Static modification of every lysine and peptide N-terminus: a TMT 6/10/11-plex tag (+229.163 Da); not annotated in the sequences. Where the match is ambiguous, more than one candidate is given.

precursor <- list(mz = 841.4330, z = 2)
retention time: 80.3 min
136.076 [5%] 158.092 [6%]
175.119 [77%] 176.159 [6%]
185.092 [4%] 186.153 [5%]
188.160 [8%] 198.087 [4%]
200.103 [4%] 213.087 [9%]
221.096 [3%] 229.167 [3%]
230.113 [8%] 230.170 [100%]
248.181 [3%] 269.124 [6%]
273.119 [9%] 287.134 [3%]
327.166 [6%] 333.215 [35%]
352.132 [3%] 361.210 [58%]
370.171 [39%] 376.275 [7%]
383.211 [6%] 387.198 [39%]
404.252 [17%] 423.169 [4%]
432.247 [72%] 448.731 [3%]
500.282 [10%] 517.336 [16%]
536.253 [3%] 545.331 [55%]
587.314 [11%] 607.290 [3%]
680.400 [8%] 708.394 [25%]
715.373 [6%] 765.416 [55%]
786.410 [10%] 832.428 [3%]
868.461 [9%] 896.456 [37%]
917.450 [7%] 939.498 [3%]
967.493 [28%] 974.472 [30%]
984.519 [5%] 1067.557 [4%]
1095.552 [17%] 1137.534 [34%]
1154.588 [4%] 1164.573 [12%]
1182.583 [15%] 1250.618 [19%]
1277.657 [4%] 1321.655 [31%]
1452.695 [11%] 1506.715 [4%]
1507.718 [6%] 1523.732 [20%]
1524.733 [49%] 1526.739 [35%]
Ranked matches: {"MALYGMAQSIPDR": "very high, 99%"}
Precursor error: -0.9 ppm; Share of listed intensity explained: 83%; Cleavages seen: 11 of 12; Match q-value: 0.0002; Protein: Sphingosine-1-phosphate lyase (Sply, Q9V7Y2); Organism: Drosophila melanogaster; Neutral mass: 1680.851 Da; Order taken from the database: P11-D12
Marked peaks: 230.170 (whole tag), 175.119 (y1), 432.247 (b2), 361.210 (b1), 765.416 (b5), 545.331 (b3), 387.198 (y3), 370.171 (y3-17), 896.456 (b6), 333.215 (a1), 1137.534 (y10), 1321.655 (y12), 974.472 (y9), 967.493 (b7), 708.394 (b4), 1250.618 (y11), 1095.552 (b8), 404.252 (a2), 517.336 (a3), 1182.583 (b9), 1164.573 (b9-18), 587.314 (y5), 500.282 (y4), 786.410 (y7), 273.119 (y2-17), 868.461 (a6), 213.087 (int. PD), 680.400 (a4), 917.450 (y8), 158.092 (y1-17), 269.124 (int. AQS-18), 715.373 (y6), 136.076 (Y immonium), 200.103 (int. AQ), 1277.657 (b10-18), 1067.557 (a8), 1154.588 (a9), 423.169 (int. YGMA), 185.092 (int. PD-28), 352.132 (int. YGM), 832.428 (precursor-18^2), 287.134 (int. AQS), 939.498 (a7)

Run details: The sample under study is from Drosophila melanogaster. Sample conditions: run type: fraction series; strain: w1118; material: thorax (skeletal muscle), male; mixed conditions: age 1 week and 8 weeks; fraction: 9. Cleavage enzyme: trypsin. The spectra come from Orbitrap Fusion, and fragmentation was by HCD.